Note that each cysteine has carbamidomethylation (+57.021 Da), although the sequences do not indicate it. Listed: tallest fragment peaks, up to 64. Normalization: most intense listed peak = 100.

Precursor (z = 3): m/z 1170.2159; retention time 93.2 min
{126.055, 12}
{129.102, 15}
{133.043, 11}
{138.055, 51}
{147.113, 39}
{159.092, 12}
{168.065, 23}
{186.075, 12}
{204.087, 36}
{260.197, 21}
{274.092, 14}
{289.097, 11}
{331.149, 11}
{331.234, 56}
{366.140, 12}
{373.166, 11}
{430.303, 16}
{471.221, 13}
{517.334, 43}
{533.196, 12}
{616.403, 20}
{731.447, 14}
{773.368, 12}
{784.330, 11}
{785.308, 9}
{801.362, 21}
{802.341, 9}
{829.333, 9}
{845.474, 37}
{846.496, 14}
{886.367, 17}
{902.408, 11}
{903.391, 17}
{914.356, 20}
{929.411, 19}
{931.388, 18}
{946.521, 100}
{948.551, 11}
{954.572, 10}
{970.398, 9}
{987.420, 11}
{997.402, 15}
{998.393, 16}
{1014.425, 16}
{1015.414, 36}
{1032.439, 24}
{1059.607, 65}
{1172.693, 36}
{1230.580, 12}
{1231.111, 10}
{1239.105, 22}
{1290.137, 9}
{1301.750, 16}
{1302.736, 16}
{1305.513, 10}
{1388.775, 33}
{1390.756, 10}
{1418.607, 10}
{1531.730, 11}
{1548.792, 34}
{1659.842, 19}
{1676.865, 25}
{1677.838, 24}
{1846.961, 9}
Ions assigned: 147.113: y1+ +K; 260.197: y2+ +I; 331.234: y3+ +A; 430.303: y4+ +V; 517.334: y5+ +S; 616.403: y6+ +V; 845.474: y8+ +ND; 946.521: y9+ +T; 1059.607: y10+ +L; 1172.693: y11+ +L; 1388.775: y13+ +SE; 1548.792: y14+ +C; 1676.865: y15+ +Q; 1846.961: y17+ +GI; 1239.105: y23++; 373.166: b2+ +WW; 533.196: b3+ +C; 931.388: b7+; 1032.439: b8+ +T; 129.102: y1-H2O+; 914.356: b7-NH3+; 1014.425: b8-H2O+; 1015.414: b8-NH3+; 903.391: a7+; 289.097: int. QC; 471.221: int. PTSNA; 133.043: Imm-C(cam); 159.092: Imm-W
Interpretation: WWCNNGLTPTSNACGIQCSELLTNDVSVAIK - 0.99
Elemental formula: C149H234N42O50S3
Monoisotopic mass: 3507.6221 Da
Error: +1.1 ppm
Intensity explained: 59%
Backbone bonds with an ion: 18 of 30

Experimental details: Organism of origin: Dicentrarchus labrax. Sample conditions: material: blood serum. Enzyme used for proteolysis: trypsin. MS/MS acquired on Orbitrap Exploris 480.